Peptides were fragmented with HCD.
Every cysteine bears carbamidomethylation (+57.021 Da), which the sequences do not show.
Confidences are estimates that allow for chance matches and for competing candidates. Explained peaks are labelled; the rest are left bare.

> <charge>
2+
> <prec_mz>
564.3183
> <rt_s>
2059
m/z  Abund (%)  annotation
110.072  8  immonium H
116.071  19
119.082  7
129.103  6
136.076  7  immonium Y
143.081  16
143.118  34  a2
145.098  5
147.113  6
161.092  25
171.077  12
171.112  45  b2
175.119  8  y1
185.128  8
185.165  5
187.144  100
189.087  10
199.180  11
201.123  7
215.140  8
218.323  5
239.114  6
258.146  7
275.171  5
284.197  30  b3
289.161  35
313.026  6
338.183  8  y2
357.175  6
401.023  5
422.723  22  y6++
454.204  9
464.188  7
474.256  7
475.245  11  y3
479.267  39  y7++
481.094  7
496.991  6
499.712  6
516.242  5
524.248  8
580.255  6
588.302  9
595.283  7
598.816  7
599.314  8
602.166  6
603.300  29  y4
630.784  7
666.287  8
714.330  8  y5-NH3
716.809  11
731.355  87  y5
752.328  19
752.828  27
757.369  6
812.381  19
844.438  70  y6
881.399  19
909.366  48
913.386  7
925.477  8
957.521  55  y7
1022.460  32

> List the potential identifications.
AVLIQQHYR (very strong, 99%)